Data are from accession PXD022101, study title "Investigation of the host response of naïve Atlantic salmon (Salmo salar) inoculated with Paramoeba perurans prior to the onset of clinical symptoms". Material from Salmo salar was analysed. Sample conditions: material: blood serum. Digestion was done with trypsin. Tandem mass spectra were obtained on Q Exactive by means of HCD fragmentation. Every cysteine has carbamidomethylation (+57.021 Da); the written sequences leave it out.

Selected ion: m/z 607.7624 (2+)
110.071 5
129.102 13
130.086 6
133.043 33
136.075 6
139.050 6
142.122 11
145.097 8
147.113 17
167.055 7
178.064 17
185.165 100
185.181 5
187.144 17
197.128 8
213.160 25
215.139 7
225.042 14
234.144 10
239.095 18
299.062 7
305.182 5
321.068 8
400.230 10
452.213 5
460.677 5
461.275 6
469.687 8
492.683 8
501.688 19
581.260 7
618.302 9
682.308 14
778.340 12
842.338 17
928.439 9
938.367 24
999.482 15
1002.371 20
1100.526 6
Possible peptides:
  LVCCTEM(ox)ASK (firm)
PTMs: oxidation on M7
Chemical formula: C47H83N13O18S3
Monoisotopic mass: 1213.5141 Da
Share of listed intensity explained: 64%
Bonds covered: 8 of 9
Cleavage: one end was not made by the enzyme
Order taken from the database: L1-V2
Fragment matches:
147.113 → y1
234.144 → y2
305.182 → y3
452.213 → y4
581.260 → y5
682.308 → y6
842.338 → y7
1002.371 → y8
501.688 → y8 2+
213.160 → b2
129.102 → y1-H2O
130.086 → y1-NH3
778.340 → y7-CH4SO
938.367 → y8-CH4SO
469.687 → y8-CH4SO 2+
492.683 → y8-H2O 2+
185.165 → a2
321.068 → int CC
133.043 → imm C(cam)